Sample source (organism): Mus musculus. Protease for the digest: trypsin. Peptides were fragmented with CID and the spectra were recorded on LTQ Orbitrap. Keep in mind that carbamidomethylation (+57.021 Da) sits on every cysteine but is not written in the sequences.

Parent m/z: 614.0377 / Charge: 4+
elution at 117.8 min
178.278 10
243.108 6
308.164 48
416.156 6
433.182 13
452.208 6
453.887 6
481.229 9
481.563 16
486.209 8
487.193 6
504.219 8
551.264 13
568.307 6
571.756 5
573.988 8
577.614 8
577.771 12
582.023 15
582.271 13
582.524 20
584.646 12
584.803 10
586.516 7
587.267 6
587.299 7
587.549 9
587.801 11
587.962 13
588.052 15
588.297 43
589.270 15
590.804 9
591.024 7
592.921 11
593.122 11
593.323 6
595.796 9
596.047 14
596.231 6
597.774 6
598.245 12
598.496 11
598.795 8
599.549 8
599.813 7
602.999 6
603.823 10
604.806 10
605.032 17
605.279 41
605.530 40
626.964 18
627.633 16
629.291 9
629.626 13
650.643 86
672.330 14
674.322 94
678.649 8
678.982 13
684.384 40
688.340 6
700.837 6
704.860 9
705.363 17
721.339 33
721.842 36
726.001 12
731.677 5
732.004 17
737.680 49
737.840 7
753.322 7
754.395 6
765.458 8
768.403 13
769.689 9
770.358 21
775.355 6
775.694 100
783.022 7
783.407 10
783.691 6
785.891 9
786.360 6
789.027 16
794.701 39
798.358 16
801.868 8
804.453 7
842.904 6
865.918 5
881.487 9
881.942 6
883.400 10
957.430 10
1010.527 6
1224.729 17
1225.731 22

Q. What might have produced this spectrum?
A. AGNW[Trp->Kynurenin]AAIYQDIRHEASDFPCK
P(correct): 90%

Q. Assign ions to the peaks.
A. y19(3+) 775.694, y17(3+) 674.322, y16(3+) 650.643, y18(3+) 737.680, y20(3+) 794.701, y19(4+) M+2 582.524, y15(3+) 626.964, y14(3+) 589.270, y19(4+) 582.023, y19(4+) M+1 582.271, b4 433.182, y4 551.264, y14(2+) 883.400, b5 504.219, b5-H2O 486.209, y13(2+) 801.868, y6 753.322, y12(2+) 737.840, b4-NH3 416.156, b5-NH3 487.193, y11(3+) 453.887, b3 243.108, b7 688.340